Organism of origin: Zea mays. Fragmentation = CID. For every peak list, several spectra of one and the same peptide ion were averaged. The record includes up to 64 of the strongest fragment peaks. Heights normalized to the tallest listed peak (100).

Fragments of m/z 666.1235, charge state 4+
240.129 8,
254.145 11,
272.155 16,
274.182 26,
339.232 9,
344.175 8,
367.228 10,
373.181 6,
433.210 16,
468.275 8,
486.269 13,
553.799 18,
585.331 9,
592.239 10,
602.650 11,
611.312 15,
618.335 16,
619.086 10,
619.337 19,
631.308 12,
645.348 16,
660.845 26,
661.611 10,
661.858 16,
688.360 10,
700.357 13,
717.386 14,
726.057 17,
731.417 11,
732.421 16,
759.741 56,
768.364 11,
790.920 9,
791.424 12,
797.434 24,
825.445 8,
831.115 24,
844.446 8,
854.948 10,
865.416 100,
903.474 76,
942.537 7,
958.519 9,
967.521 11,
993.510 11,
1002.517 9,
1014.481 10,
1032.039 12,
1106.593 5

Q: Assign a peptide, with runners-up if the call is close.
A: GLTLTLEKPGAFLVDLKPHNQDVR (near certain)

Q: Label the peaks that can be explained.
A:
b3-H2O	254.145
b3	272.155
y2	274.182
LKP internal	339.232
TLE internal	344.175
b4-H2O	367.228
PGAF internal	373.181
y7^2+	433.210
b5-H2O	468.275
PGAFL internal	486.269
y9^2+	553.799
PGAFLV internal	585.331
PHNQD internal	592.239
y16^3+	602.650
y10^2+	611.312
y5	631.308
y17^3+	645.348
y11^2+	660.845
p-H2O^4+	661.611
p-NH3^4+	661.858
y18^3+	688.360
y12^2+	717.386
y19^3+	726.057
y20^3+	759.741
y6	768.364
y13^2+	790.920
y13^2+ M+1	791.424
y21^3+	797.434
y22^3+	831.115
y15^2+	854.948
y7	865.416
y16^2+	903.474
y17-H2O^2+	958.519
y17^2+	967.521
y8	993.510
y18^2+	1032.039
y9	1106.593

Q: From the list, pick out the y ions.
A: y2, y5, y6, y7, y8, y9, y10, y11, y12, y13, y15, y16, y17, y18, y19, y20, y21 and y22.

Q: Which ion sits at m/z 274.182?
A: Peak at m/z 274.182, assigned y2: the last 2 residues (VR), charge 1+.

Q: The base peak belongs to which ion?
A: The peak at m/z 865.416 is y7: the last 7 residues (PHNQDVR), charge 1+.